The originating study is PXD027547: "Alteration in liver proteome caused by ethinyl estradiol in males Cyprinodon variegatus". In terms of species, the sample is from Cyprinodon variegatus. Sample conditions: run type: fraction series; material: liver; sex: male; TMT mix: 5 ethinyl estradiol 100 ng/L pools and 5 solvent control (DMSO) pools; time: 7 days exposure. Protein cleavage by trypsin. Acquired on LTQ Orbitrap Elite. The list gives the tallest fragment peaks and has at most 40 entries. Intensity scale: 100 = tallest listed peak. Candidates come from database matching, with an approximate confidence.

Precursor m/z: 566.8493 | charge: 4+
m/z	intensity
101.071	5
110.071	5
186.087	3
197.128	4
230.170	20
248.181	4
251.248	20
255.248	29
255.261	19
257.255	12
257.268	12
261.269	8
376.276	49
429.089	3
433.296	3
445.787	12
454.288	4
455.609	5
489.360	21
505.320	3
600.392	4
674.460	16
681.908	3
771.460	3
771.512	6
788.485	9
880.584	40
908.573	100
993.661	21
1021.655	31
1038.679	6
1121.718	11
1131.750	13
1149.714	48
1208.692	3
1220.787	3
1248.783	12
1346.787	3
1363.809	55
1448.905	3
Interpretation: [TMT6plex]-SK[TMT6plex]PHIQVDIGGGQIK[TMT6plex]
P(correct): 0.99
PTMs: a TMT 6/10/11-plex tag on the N-terminus, a TMT 6/10/11-plex tag on K2 and a TMT 6/10/11-plex tag on K15 | Chemical formula: C93[13C]12H177N24[15N]3O27 | Theoretical neutral mass: 2263.3621 Da | Error: +2.6 ppm | Intensity explained: 69% | Source protein: Endoplasmic reticulum chaperone BIP (A0A3Q2EDD4) | Position in protein: 122-136 | Residues the ladder does not order: S1-K2, G10-Q13
What each peak is: Q immonium at 101.071, H immonium at 110.071, internal GQ at 186.087, whole tag at 230.170, y1 at 376.276, b4-18^2 at 445.787, y2 at 489.360, y3-17 at 600.392, b2 at 674.460, y6-17 at 771.460, b3 at 771.512, y6 at 788.485, b4 at 908.573, a5 at 993.661, b5 at 1021.655, a6 at 1121.718, b6 at 1149.714, a7 at 1220.787, b7 at 1248.783, b8-17 at 1346.787, b8 at 1363.809